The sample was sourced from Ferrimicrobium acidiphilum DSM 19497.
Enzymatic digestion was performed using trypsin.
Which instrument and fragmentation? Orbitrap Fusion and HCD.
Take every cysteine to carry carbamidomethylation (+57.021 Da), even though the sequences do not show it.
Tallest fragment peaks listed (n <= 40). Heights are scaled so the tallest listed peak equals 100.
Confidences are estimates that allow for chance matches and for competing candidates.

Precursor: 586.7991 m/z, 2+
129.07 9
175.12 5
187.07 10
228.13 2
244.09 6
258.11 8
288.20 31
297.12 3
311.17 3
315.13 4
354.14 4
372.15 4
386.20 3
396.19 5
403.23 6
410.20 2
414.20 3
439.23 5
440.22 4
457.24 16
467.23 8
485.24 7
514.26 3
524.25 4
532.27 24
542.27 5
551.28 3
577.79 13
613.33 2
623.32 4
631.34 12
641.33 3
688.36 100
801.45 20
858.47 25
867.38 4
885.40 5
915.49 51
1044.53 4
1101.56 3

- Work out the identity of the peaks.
  175.12 = y1, 288.20 = y2, 403.23 = y3, 532.27 = y4, 631.34 = y5, 688.36 = y6, 801.45 = y7, 858.47 = y8, 915.49 = y9, 1044.53 = y10, 1101.56 = y11, 551.28 = y11 2+, 129.07 = b2, 258.11 = b3, 315.13 = b4, 372.15 = b5, 485.24 = b6, 641.33 = b8, 885.40 = b10, 386.20 = y3-NH3, 514.26 = y4-H2O, 613.33 = y5-H2O, 542.27 = y11-H2O 2+, 297.12 = b4-H2O, 354.14 = b5-H2O, 467.23 = b6-H2O, 524.25 = b7-H2O, 623.32 = b8-H2O, 867.38 = b10-H2O, 457.24 = a6, 577.79 = p-H2O 2+, 187.07 = GE internal, 228.13 = GGL internal, 244.09 = GEG internal

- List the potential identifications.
  AGEGGLGVEDIR (99%)

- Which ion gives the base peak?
  m/z 688.36 corresponds to y6, i.e. the last 6 residues (GVEDIR), charge 1+.

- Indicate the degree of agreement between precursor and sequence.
  Against the calculated m/z of 586.7989, the error is +0.3 ppm.